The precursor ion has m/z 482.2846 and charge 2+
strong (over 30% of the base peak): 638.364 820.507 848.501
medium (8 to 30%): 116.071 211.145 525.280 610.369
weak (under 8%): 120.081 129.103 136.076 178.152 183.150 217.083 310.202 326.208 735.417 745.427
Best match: KPQNGIPLP 98%
Molecular formula: C44H74N12O12
Intensity explained: 92%
Species: Homo sapiens
Fragment ions: y1+ (116.071), y2-H2O+ (211.145), y3+ (326.208), b5+ (525.280), a6+ (610.369), b6+ (638.364), b7+ (735.417), a8+ (820.507), b8+ (848.501)

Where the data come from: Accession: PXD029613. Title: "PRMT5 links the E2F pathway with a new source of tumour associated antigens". The sample derives from Homo sapiens. Sample details: strain: HCT116; material: colon cancer cells. The samples were not digested with a protease. MS instrument: Orbitrap Fusion Lumos.